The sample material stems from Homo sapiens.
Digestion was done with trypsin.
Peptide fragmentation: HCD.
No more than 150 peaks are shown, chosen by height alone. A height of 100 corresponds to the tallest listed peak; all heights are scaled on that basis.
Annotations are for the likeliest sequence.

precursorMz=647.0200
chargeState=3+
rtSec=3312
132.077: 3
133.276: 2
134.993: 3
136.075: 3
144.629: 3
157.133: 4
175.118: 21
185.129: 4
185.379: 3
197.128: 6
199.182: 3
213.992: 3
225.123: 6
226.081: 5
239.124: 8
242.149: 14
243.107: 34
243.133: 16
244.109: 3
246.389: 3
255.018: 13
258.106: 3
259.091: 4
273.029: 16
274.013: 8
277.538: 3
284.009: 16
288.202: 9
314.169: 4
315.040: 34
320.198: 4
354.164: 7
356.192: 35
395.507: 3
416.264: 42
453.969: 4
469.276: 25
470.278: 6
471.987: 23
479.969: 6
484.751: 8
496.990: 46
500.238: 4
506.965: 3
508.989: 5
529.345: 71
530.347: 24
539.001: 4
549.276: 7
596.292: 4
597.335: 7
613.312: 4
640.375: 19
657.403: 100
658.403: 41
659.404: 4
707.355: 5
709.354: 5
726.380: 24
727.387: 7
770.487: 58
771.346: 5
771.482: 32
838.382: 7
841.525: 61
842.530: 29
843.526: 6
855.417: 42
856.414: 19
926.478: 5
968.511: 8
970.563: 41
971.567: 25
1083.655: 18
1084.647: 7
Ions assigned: y1 +R 175.118, y2 +L 288.202, y3 +Q 416.264, y4 +L 529.345, y5 +Q 657.403, y6 +L 770.487, y7 +A 841.525, y8 +E 970.563, y9 +L 1083.655, b2 +NQ 243.107, b3 +L 356.192, b4 +L 469.276, b5 +Q 597.335, b6 +E 726.380, b7 +E 855.417, b8 +L 968.511, y5-NH3 640.375, b2-NH3 226.081, b6-NH3 709.354, AL-CO internal 157.133, AL internal 185.129, EL-H2O internal 225.123, QL internal 242.149, EL internal 243.133, QE internal 258.106, EE internal 259.091, LEA internal 314.169, LQEE internal 500.238, b2 isotope 244.109, b4 isotope 470.278, y4 isotope 530.347, y5 isotope 658.403, y5 2nd isotope 659.404, b6 isotope 727.387, y7 isotope 842.530, b7 isotope 856.414, y8 isotope 971.567
Proposed sequence: NQLLQEELEALQLQLR isolated at M+1
Reliability: 0.90
Lower-ranked matches: none close
Molecular formula: C84H144N24O28; Theoretical neutral mass: 1937.0582 Da; Share of listed intensity explained: 72%; Protein's organism: Homo sapiens; Measured neutral mass: 1938.038 Da (M+1 peak); Residues the ladder does not order: N1-Q2